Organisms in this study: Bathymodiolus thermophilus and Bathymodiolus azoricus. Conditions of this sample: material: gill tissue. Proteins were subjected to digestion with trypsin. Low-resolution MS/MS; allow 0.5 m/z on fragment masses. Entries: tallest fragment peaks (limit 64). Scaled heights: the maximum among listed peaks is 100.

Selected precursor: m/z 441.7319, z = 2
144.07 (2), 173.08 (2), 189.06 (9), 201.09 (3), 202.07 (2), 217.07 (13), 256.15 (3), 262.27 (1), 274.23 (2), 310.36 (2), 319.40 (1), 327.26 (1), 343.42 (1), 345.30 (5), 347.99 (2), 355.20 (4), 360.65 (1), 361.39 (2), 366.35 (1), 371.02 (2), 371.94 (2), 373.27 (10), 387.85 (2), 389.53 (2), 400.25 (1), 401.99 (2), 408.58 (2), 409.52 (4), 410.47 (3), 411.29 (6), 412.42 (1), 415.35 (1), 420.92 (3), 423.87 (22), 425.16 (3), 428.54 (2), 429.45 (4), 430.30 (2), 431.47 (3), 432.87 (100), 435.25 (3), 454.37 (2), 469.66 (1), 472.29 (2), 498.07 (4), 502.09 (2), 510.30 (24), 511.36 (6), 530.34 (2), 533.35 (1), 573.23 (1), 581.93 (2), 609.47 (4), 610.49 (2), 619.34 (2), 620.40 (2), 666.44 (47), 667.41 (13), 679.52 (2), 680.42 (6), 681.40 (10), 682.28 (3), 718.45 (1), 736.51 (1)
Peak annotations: 411.29 -> y3 +TYK | 510.30 -> y4 +V | 609.47 -> y5 +V | 666.44 -> y6 +G | 217.07 -> b2 +DT | 373.27 -> b4 +GV | 472.29 -> b5 +V | 256.15 -> b3-H2O | 355.20 -> b4-H2O | 189.06 -> a2 | 345.30 -> a4 | 432.87 -> prec-H2O++ | 412.42 -> y3 M+1 | 511.36 -> y4 M+1 | 610.49 -> y5 M+1 | 667.41 -> y6 M+1
ID: DTGVVTYK, 0.99
Error: -0.2 ppm | Cleavages seen: 4 of 7 | Observed mass: 881.449 Da | Order not fixed by the main ion series: D1-T2, T6-K8